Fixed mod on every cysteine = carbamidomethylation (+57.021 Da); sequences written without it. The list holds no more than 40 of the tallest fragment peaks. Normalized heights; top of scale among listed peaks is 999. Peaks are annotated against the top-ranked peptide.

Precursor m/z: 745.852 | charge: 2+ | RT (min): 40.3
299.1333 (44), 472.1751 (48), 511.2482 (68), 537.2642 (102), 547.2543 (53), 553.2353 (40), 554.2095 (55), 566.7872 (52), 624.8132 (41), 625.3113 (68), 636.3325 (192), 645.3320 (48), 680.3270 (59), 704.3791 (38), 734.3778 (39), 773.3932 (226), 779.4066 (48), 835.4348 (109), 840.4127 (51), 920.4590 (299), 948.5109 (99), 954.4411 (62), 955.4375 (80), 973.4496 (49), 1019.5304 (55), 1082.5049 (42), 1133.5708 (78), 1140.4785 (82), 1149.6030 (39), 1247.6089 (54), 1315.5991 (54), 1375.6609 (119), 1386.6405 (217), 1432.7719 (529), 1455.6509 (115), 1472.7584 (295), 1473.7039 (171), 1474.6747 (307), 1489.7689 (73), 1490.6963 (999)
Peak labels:
b4	472.18
y4	537.26
b5-H2O	553.24
y5	636.33
y6	773.39
y7	920.46
b8	954.44
y8	1019.53
b9	1082.50
y9	1133.57
y10	1247.61
parent	1490.70
Rank 1: NENNVFHVQDFK 99%
Modified residues: none; Formula: C66H95N19O21; Matched intensity: 42%; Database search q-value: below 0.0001; Precursor neutral mass: 1489.689 Da

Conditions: Digestion protease: trypsin. Instrument for these spectra: timsTOF Pro.